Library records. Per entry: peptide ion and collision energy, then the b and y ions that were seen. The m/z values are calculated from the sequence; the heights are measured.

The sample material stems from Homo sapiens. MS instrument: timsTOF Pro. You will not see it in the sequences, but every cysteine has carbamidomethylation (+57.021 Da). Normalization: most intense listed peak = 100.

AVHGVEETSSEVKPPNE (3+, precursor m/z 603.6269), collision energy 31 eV
<peaks>
> 308.172 (20) "b3+"
> 359.156 (32) "y3+"
> 365.193 (19) "b4+"
> 412.201 (40) "b8++"
> 456.209 (39) "y4+"
> 464.262 (52) "b5+"
> 584.304 (32) "y5+"
> 593.304 (100) "b6+"
> 683.372 (48) "y6+"
> 722.347 (39) "b7+"
> 725.862 (36) "b14++"
> 812.415 (39) "y7+"
> 823.394 (24) "b8+"
> 831.410 (23) "b16++"
> 899.447 (20) "y8+"
> 910.427 (53) "b9+"
> 986.479 (28) "y9+"
> 1126.501 (12) "b11+"
</peaks>

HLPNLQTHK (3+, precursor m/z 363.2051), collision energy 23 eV
<peaks>
> 251.150 (96) "b2+"
> 284.172 (41) "y2+"
> 348.203 (58) "b3+"
> 385.219 (99) "y3+"
> 419.233 (100) "y7++"
> 462.246 (68) "b4+"
> 513.278 (33) "y4+"
> 575.330 (85) "b5+"
> 626.362 (67) "y5+"
</peaks>

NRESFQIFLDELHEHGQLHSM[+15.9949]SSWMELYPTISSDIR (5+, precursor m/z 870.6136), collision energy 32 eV
<peaks>
> 288.203 (28) "y2+"
> 444.743 (100) "y8++"
> 490.262 (27) "y4+"
> 568.298 (33) "b9++"
> 577.294 (48) "y5+"
> 690.378 (35) "y6+"
> 791.426 (49) "y7+"
> 888.479 (55) "y8+"
> 1051.542 (11) "y9+"
> 1250.616 (26) "b10+"
</peaks>

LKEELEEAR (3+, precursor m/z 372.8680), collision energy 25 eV
<peaks>
> 246.156 (36) "y2+"
> 371.229 (100) "b3+"
> 375.199 (88) "y3+"
> 436.224 (7) "b7++"
> 500.271 (15) "b4+"
> 504.241 (77) "y4+"
> 746.368 (44) "y6+"
> 875.411 (38) "y7+"
</peaks>

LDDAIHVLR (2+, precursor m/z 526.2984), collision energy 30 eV
<peaks>
> 288.203 (57) "y2+"
> 344.145 (64) "b3+"
> 387.271 (81) "y3+"
> 415.182 (44) "b4+"
> 524.330 (100) "y4+"
> 528.266 (36) "b5+"
> 637.414 (77) "y5+"
> 665.325 (41) "b6+"
> 708.452 (32) "y6+"
> 764.394 (21) "b7+"
> 823.478 (10) "y7+"
> 938.505 (85) "y8+"
</peaks>